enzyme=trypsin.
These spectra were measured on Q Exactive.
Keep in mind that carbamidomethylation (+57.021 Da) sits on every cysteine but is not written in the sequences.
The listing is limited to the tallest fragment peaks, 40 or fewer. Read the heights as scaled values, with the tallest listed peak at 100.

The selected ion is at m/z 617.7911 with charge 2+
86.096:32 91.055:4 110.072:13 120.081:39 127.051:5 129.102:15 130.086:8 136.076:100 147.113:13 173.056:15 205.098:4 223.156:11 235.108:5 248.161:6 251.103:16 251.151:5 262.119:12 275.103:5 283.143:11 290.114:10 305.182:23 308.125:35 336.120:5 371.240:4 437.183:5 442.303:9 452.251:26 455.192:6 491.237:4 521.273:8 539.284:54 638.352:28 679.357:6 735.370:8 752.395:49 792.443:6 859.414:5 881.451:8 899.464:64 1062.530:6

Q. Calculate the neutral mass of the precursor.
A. 1233.568 Da, from (m/z − 1.00728) × 2.

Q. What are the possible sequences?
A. GN[Deamidated]YFNVSFGTK, highly likely, 95%

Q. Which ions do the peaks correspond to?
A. 120.08 -> imm F | 129.10 -> y1-H2O | 130.09 -> y1-NH3 | 136.08 -> imm Y | 147.11 -> y1 | 173.06 -> b2 | 205.10 -> internal FG | 235.11 -> internal SF | 248.16 -> y2 | 262.12 -> internal FN | 305.18 -> y3 | 308.13 -> a3 | 336.12 -> b3 | 452.25 -> y4 | 521.27 -> y5-H2O | 539.28 -> y5 | 638.35 -> y6 | 735.37 -> y7-NH3 | 752.40 -> y7 | 881.45 -> y8-H2O | 899.46 -> y8 | 1062.53 -> y9

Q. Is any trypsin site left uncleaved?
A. Zero missed sites.

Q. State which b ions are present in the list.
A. b2 and b3.

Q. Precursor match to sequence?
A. Error in ppm: +0.8 (calculated m/z 617.7906).

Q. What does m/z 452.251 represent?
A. Peak at m/z 452.251, assigned y4: the last 4 residues (FGTK), charge 1+.